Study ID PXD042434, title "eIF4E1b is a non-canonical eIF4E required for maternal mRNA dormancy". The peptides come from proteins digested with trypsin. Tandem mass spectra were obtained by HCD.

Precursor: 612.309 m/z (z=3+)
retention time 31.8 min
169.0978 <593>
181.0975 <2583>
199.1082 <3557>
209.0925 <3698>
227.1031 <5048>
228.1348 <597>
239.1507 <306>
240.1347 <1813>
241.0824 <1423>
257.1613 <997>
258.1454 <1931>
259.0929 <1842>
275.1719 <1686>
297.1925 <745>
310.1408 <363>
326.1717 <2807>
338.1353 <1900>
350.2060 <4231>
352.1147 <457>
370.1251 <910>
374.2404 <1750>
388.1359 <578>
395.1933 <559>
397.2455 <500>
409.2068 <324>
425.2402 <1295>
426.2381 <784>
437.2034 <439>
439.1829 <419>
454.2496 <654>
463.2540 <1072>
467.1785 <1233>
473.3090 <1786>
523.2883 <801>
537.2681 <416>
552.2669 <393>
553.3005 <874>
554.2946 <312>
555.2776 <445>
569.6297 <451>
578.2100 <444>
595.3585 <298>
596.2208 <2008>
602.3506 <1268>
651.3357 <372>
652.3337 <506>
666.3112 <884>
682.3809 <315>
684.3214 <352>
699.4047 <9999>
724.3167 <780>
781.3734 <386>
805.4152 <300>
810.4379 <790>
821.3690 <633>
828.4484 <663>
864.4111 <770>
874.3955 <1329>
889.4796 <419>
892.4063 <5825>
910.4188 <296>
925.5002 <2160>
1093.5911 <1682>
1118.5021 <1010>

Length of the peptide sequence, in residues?
16 residues long.

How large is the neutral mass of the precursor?
1833.905 Da, which is the difference m/z − 1.00728 multiplied by 3.

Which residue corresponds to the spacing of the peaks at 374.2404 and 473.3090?
The separation is 99.0686, consistent with valine (V) at residue mass 99.0684.

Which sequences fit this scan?
- EPEEEKPAPEPEVVQK (confidence 0.99)

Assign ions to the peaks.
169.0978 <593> int(PA)
181.0975 <2583> unassigned
199.1082 <3557> a2
209.0925 <3698> b2-H2O
227.1031 <5048> b2
228.1348 <597> int(VQ)
239.1507 <306> unassigned
240.1347 <1813> unassigned
241.0824 <1423> int(EE-H2O)
257.1613 <997> y2-H2O
258.1454 <1931> y2-NH3
259.0929 <1842> int(EE)
275.1719 <1686> y2
297.1925 <745> int(KPA)
310.1408 <363> unassigned
326.1717 <2807> int(PEV)
338.1353 <1900> b3-H2O
350.2060 <4231> y6²⁺
352.1147 <457> unassigned
370.1251 <910> int(EEE-H2O)
374.2404 <1750> y3
388.1359 <578> int(EEE)
395.1933 <559> int(PAPE)
397.2455 <500> unassigned
409.2068 <324> unassigned
425.2402 <1295> int(PEVV)
426.2381 <784> int(EKPA)
437.2034 <439> unassigned
439.1829 <419> unassigned
454.2496 <654> y8-H2O²⁺
463.2540 <1072> y8²⁺
467.1785 <1233> b4-H2O
473.3090 <1786> y4
523.2883 <801> unassigned
537.2681 <416> unassigned
552.2669 <393> int(PEPEV)
553.3005 <874> int(PEVVQ)
554.2946 <312> unassigned
555.2776 <445> unassigned
569.6297 <451> unassigned
578.2100 <444> unassigned
595.3585 <298> unassigned
596.2208 <2008> b5-H2O
602.3506 <1268> y5
651.3357 <372> int(PEPEVV)
652.3337 <506> unassigned
666.3112 <884> unassigned
682.3809 <315> y6-NH3
684.3214 <352> unassigned
699.4047 <9999> y6
724.3167 <780> b6-H2O
781.3734 <386> unassigned
805.4152 <300> unassigned
810.4379 <790> y7-H2O
821.3690 <633> b7-H2O
828.4484 <663> y7
864.4111 <770> unassigned
874.3955 <1329> unassigned
889.4796 <419> unassigned
892.4063 <5825> b8-H2O
910.4188 <296> b8
925.5002 <2160> y8
1093.5911 <1682> y10
1118.5021 <1010> b10-H2O

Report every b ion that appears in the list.
b2 and b8.

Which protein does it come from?
Eukaryotic translation initiation factor 4 gamma 1a isoform X1 (eif4g1a, A0A8M3B020), residues 575 to 590.